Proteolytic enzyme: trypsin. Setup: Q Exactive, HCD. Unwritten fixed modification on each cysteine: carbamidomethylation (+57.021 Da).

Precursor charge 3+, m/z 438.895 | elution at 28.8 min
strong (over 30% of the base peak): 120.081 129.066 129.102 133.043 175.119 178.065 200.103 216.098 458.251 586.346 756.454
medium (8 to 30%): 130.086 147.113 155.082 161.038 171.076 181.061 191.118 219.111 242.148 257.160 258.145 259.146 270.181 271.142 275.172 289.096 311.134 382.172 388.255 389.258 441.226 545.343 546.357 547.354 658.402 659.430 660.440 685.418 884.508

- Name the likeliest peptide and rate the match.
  {"CQAAGAAVKPWR": "very high, 99%"}

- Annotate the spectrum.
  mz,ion
133.043,a1
175.119,y1
200.103,AAG internal
242.148,AAV internal
271.142,QAA internal
289.096,b2
441.226,y3-NH3
458.251,y3
586.346,y4
685.418,y5
756.454,y6
884.508,y8

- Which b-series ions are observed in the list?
  b2.

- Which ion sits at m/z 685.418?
  It is y5 at m/z 685.418: the last 5 residues (VKPWR), charge 1+.

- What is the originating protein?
  Mucin-2 (Fcgbp, E9Q9C6), residues 2279 to 2290; it is shared, with other genes numbering 1.

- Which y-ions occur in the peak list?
  y1, y3, y4, y5, y6 and y8.